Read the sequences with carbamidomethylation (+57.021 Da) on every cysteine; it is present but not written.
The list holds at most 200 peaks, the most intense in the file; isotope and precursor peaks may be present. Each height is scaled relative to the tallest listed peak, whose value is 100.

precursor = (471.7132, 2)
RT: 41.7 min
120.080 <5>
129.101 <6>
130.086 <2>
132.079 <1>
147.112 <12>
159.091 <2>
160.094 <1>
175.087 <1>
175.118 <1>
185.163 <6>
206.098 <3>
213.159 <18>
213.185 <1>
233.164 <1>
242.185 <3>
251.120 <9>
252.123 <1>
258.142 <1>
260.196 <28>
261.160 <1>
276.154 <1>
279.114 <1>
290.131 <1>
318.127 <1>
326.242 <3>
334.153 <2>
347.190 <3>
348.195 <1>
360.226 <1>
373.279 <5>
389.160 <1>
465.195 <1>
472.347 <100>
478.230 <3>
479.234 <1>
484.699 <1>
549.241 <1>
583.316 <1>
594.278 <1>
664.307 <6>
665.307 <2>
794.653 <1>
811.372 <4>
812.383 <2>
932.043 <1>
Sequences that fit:
- MFWMAEK	0.99
Error: -2.2 ppm
Matched intensity: 25%
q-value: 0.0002
Protein match: Nulp1-pending protein (CELE_K07A12.1, P90919)
Organism: Caenorhabditis elegans
Measured neutral mass: 941.412 Da
Fragment assignments: 120.080 immonium F | 129.101 y(1)-H2O | 130.086 y(1)-NH3 | 147.112 y(1) | 159.091 immonium W | 160.094 immonium W 13C | 251.120 a(2) | 252.123 a(2) 13C | 258.142 y(2)-H2O | 276.154 y(2) | 279.114 b(2) | 347.190 y(3) | 348.195 y(3) 13C | 389.160 internal WMA | 465.195 b(3) | 478.230 y(4) | 479.234 y(4) 13C | 664.307 y(5) | 665.307 y(5) 13C | 811.372 y(6)

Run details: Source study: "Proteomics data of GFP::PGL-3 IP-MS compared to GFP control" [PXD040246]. This sample is of Caenorhabditis elegans origin. Sample details: material: embryos; treatment: heat stress (26 °C); extract: GFP-Trap immunoprecipitation. enzyme=trypsin. Data were collected with HCD fragmentation on Orbitrap Exploris 480.